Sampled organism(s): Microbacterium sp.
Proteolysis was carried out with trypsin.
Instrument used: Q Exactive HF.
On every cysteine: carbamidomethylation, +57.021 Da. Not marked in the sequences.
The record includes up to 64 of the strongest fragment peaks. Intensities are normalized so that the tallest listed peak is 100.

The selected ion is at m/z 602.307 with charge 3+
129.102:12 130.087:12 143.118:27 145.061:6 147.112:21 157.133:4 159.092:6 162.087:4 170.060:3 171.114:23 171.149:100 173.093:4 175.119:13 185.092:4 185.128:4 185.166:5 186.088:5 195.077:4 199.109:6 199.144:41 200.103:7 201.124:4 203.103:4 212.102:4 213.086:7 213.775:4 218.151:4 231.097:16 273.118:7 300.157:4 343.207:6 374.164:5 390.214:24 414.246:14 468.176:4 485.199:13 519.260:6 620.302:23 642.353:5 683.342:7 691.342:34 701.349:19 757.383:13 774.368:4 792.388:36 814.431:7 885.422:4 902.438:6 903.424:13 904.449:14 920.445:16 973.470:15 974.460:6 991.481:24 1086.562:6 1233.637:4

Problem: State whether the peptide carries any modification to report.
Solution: None.

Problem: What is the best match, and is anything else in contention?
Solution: VVSGQTEIAQTATEGWK [99%]

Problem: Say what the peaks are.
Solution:
- 171.149: a2
- 199.144: b2
- 792.388: y7
- 691.342: y6
- 390.214: y3
- 991.481: y9
- 620.302: y5
- 147.112: y1
- 701.349: b7
- 920.445: y8
- 231.097: internal TE
- 973.470: y9-H2O
- 903.424: y8-NH3
- 130.087: y1-NH3
- 129.102: y1-H2O
- 273.118: internal SGQ
- 683.342: b7-H2O
- 200.103: internal AQ
- 213.086: internal TE-H2O
- 814.431: b8
- 145.061: internal SG
- 159.092: imm W
- 974.460: y9-NH3
- 519.260: y4
- 902.438: y8-H2O
- 1086.562: y10-H2O
- 374.164: internal SGQT
- 186.088: internal GQ
- 203.103: internal TE-CO
- 774.368: y7-H2O
- 173.093: internal TA
- 185.128: internal IA
- 157.133: internal IA-CO

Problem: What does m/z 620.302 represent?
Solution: For m/z 620.302, the assignment is y5: the last 5 residues (TEGWK), charge 1+.